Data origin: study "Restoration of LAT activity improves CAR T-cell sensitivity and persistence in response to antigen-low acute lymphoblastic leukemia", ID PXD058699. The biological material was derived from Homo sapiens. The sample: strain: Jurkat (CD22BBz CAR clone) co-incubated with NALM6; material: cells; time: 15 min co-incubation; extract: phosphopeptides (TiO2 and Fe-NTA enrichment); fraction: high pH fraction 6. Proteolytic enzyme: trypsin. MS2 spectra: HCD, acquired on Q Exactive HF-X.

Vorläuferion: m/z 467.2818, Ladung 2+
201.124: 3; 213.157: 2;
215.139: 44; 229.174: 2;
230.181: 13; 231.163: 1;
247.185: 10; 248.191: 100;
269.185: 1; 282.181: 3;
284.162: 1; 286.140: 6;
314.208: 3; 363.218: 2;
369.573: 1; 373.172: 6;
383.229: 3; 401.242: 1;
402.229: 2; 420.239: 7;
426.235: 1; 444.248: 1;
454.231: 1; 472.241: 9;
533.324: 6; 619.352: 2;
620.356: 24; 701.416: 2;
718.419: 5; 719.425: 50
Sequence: TIVSIGDPK(+4), probability 99%
Mods: a SILAC label on K9
Chemical formula: C41H68[2H]4N10O14
Theoretical neutral mass: 932.5481 Da
Precursor mass error: +1.1 ppm
Protein match: Serine/threonine-protein kinase PAK 2 (PAK2, Q13177)
Position in protein: 238-246
Species: Homo sapiens
Measured neutral mass: 932.549 Da
Residues the ladder does not order: T1-I2, P8-K9
Explained peaks: y2 at 248.191 | y3 at 363.218 | y4 at 420.239 | y5 at 533.324 | y6 at 620.356 | y7 at 719.425 | b2 at 215.139 | b3 at 314.208 | b4 at 401.242 | y2-H2O at 230.181 | y2-NH3 at 231.163 | y4-H2O at 402.229 | y7-H2O at 701.416 | b4-H2O at 383.229 | SI internal at 201.124 | IGD internal at 286.140 | SIGD internal at 373.172